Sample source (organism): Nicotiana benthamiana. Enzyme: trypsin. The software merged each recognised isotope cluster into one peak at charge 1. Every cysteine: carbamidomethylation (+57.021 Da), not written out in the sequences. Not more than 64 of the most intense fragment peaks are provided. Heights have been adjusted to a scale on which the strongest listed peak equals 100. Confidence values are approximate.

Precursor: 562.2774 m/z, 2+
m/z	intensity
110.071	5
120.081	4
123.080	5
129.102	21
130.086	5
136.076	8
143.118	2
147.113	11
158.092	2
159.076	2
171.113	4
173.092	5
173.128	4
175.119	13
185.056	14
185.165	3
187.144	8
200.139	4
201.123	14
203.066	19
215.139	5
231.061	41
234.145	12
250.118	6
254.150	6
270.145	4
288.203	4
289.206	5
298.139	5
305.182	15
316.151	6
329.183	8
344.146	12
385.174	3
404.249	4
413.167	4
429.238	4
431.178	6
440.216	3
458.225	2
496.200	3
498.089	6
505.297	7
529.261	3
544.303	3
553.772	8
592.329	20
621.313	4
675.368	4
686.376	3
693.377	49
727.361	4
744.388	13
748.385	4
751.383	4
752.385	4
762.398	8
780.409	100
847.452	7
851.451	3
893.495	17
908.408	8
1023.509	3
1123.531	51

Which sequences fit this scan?
DDLSTSTVASK
Estimated confidence: 99%

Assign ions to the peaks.
y1-H2O 129.102
y1-NH3 130.086
int. VA-CO 143.118
y1 147.113
int. AS 159.076
int. VA 171.113
int. LS-CO 173.128
int. LS 201.123
a2 203.066
b2 231.061
y2 234.145
y3 305.182
a3 316.151
b3 344.146
y4 404.249
b4-H2O 413.167
b4 431.178
y5 505.297
y6 592.329
y7-H2O 675.368
y7 693.377
y8-H2O 762.398
y8 780.409
y9 893.495

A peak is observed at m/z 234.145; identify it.
What appears at m/z 234.145 is y2, namely the last 2 residues (SK), charge 1+.

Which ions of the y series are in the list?
y1, y2, y3, y4, y5, y6, y7, y8 and y9.